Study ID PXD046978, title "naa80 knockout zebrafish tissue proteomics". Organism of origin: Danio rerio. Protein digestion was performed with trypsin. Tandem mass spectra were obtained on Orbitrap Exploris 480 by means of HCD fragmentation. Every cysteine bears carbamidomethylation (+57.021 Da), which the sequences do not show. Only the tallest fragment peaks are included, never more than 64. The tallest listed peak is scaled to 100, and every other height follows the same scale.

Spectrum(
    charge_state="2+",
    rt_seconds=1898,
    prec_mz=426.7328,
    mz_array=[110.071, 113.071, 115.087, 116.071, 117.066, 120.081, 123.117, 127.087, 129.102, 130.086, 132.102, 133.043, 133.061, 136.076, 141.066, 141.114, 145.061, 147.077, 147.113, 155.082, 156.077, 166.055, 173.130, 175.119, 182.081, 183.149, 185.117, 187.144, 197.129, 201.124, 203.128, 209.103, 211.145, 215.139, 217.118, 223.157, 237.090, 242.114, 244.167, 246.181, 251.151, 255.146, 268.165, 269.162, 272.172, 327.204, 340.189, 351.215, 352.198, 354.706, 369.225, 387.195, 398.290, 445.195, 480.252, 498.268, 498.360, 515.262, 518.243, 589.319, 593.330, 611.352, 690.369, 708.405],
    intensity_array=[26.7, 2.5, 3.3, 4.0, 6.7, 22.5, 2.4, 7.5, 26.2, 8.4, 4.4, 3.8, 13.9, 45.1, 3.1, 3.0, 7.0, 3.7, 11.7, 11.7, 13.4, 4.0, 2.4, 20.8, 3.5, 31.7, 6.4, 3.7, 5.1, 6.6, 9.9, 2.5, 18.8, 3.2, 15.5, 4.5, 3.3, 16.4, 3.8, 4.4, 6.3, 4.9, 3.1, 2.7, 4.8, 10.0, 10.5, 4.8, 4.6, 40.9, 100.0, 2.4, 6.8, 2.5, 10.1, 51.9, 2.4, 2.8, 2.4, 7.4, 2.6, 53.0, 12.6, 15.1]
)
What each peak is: y1 +R = 175.12, y2 +P = 272.17, y3 +P = 369.23, y4 +E = 498.27, y5 +L = 611.35, y6 +P = 708.41, y6^2 = 354.71, b2 +SG = 145.06, b3 +P = 242.11, y2-17 = 255.15, y3-18 = 351.22, y3-17 = 352.20, y4-18 = 480.25, a2 = 117.07, internal GP-28 = 127.09, internal GP = 155.08, internal PL-28 = 183.15, internal PL = 211.15, internal GPL = 268.17, internal PLE = 340.19
ID: SGPLEPPR
P(correct): 99%
Runners-up: none
Mods: none | Theoretical neutral mass: 851.4501 Da | Matched intensity: 56% | Source protein: L-lactate dehydrogenase B-B chain (ldhbb, Q6DGK2) | Protein positions: 14-21 | Termini: one end was not made by the enzyme